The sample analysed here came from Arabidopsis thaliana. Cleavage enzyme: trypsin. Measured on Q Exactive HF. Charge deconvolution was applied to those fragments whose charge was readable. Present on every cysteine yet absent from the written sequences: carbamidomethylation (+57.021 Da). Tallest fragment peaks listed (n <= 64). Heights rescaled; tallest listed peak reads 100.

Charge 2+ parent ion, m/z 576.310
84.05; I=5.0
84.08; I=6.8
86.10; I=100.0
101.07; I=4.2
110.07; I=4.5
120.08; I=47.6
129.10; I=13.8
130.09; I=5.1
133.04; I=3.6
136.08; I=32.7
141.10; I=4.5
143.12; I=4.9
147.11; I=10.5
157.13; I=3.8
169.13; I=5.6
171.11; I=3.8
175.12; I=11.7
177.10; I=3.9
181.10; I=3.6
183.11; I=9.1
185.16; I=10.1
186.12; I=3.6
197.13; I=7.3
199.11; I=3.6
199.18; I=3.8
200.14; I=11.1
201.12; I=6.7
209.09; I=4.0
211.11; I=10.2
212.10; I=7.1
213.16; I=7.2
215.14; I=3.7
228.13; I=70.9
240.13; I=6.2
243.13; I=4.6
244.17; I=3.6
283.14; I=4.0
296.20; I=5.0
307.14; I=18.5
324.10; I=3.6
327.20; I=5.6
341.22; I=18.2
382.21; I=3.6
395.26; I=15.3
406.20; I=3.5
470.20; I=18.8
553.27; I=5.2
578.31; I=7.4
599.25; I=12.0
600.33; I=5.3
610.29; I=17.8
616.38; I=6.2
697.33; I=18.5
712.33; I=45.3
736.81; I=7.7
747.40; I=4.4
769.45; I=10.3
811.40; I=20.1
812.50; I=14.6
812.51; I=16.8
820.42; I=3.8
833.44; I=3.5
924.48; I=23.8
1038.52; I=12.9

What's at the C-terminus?
K = lysine.

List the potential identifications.
1) INLVLEYCK, 99%

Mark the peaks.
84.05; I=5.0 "Imm-E-H2O"
84.08; I=6.8 "Imm-K-NH3"
86.10; I=100.0 "Imm-L/I"
101.07; I=4.2 "n/a"
110.07; I=4.5 "n/a"
120.08; I=47.6 "n/a"
129.10; I=13.8 "y1-H2O"
130.09; I=5.1 "y1-NH3"
133.04; I=3.6 "Imm-C(cam)"
136.08; I=32.7 "Imm-Y"
141.10; I=4.5 "n/a"
143.12; I=4.9 "n/a"
147.11; I=10.5 "y1"
157.13; I=3.8 "n/a"
169.13; I=5.6 "n/a"
171.11; I=3.8 "n/a"
175.12; I=11.7 "n/a"
177.10; I=3.9 "n/a"
181.10; I=3.6 "n/a"
183.11; I=9.1 "n/a"
185.16; I=10.1 "int. LV-CO"
186.12; I=3.6 "n/a"
197.13; I=7.3 "n/a"
199.11; I=3.6 "n/a"
199.18; I=3.8 "n/a"
200.14; I=11.1 "a2"
201.12; I=6.7 "n/a"
209.09; I=4.0 "n/a"
211.11; I=10.2 "b2-NH3"
212.10; I=7.1 "n/a"
213.16; I=7.2 "int. LV"
215.14; I=3.7 "int. LE-CO"
228.13; I=70.9 "b2"
240.13; I=6.2 "n/a"
243.13; I=4.6 "int. LE"
244.17; I=3.6 "n/a"
283.14; I=4.0 "n/a"
296.20; I=5.0 "n/a"
307.14; I=18.5 "y2"
324.10; I=3.6 "int. YC"
327.20; I=5.6 "int. NLV"
341.22; I=18.2 "b3"
382.21; I=3.6 "n/a"
395.26; I=15.3 "n/a"
406.20; I=3.5 "int. LEY"
470.20; I=18.8 "y3"
553.27; I=5.2 "n/a"
578.31; I=7.4 "n/a"
599.25; I=12.0 "y4"
600.33; I=5.3 "n/a"
610.29; I=17.8 "n/a"
616.38; I=6.2 "n/a"
697.33; I=18.5 "n/a"
712.33; I=45.3 "y5"
736.81; I=7.7 "n/a"
747.40; I=4.4 "n/a"
769.45; I=10.3 "n/a"
811.40; I=20.1 "y6"
812.50; I=14.6 "n/a"
812.51; I=16.8 "n/a"
820.42; I=3.8 "n/a"
833.44; I=3.5 "n/a"
924.48; I=23.8 "y7"
1038.52; I=12.9 "y8"

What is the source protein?
Serine/threonine-protein kinase ATG1b (ATG1B, F4JBP3), residues 92 to 100 (other genes whose proteins hold it: 2).

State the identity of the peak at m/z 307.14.
The peak at m/z 307.14 is y2: the last 2 residues (CK), charge 1+.

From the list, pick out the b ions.
b2 and b3.

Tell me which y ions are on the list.
y1, y2, y3, y4, y5, y6, y7 and y8.